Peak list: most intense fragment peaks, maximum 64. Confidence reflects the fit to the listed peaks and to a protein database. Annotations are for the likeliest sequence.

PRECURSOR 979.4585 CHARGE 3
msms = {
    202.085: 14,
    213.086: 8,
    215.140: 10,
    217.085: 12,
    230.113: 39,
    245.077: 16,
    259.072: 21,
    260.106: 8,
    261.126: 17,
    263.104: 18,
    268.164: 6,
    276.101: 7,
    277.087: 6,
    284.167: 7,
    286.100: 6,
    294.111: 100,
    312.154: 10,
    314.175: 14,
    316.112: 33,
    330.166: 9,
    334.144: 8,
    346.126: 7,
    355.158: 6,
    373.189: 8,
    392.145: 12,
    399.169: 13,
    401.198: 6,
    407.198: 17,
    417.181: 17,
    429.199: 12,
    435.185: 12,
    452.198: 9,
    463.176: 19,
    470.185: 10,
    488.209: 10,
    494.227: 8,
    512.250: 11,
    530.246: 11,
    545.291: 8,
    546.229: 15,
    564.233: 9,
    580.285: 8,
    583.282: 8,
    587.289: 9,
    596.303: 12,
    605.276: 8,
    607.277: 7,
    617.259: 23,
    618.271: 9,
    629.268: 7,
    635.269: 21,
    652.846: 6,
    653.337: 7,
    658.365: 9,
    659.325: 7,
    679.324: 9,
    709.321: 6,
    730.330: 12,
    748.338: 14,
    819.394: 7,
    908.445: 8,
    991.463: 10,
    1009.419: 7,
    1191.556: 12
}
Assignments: 294.11 [y2 +M(+15.99)Q], 407.20 [y3 +I], 730.33 [y12++], 435.19 [b4], 564.23 [b5 +E], 635.27 [b6 +A], 748.34 [b7 +I], 819.39 [b8 +A], 230.11 [y2-CH4SO], 276.10 [y2-H2O], 277.09 [y2-NH3], 417.18 [b4-H2O], 546.23 [b5-H2O], 617.26 [b6-H2O], 607.28 [a6], 312.15 [int. LDT-H2O], 316.11 [int. DEA], 330.17 [int. LDT], 346.13 [int. SEE], 392.15 [int. FDE], 429.20 [int. DEAI], 494.23 [int. SYKD]
Top hit: TAFDEAIAELDTLSEESYKDSTLIM(+15.99)Q
Match probability: 90%
Molecular formula: C126H198N28O50S; Peptide ends: one end was not made by the enzyme

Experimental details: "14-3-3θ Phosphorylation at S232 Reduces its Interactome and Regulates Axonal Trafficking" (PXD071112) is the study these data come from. The sample was taken from Mus musculus. Recorded for this sample: material: cerebral cortex; genotype: Cre control; sex: male; time: 3 months of age; extract: anti-14-3-3θ immunoprecipitation. The protein sample was treated with trypsin for digestion. Instrument = LTQ Orbitrap Velos; fragmentation = HCD.